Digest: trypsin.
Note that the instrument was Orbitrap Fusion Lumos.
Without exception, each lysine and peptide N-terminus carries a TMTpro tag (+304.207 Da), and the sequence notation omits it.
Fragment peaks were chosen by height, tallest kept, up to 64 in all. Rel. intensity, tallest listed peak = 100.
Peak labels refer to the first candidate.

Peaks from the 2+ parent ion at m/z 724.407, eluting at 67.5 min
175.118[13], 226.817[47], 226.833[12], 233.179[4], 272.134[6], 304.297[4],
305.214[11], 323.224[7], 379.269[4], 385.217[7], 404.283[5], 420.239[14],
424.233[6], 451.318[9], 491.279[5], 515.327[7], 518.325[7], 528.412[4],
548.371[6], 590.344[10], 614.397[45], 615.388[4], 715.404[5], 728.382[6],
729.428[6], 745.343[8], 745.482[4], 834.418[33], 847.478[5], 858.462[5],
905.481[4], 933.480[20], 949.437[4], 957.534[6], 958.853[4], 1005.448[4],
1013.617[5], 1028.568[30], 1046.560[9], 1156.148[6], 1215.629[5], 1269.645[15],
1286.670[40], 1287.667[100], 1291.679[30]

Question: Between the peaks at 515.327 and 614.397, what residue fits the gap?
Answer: The step is 99.070; valine (V) has residue mass 99.068 and matches it.

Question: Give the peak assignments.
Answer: y5 614.397, b5 834.418, y9 1028.568, b6 933.480, b1 420.239, y1 175.118, cleaved tag 305.214, b3 590.344, b7 1046.560, y3-NH3 385.217, y4 515.327, y2-NH3 272.134, y8 957.534, y6 729.428, y7 858.462, p-H2O 2+ 715.404, b2 491.279, a6 905.481

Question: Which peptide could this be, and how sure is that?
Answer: DAVEDVILNR
Probability: 0.99

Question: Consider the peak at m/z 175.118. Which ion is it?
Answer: The signal at m/z 175.118 is annotated y1: the last residue (R), charge 1+.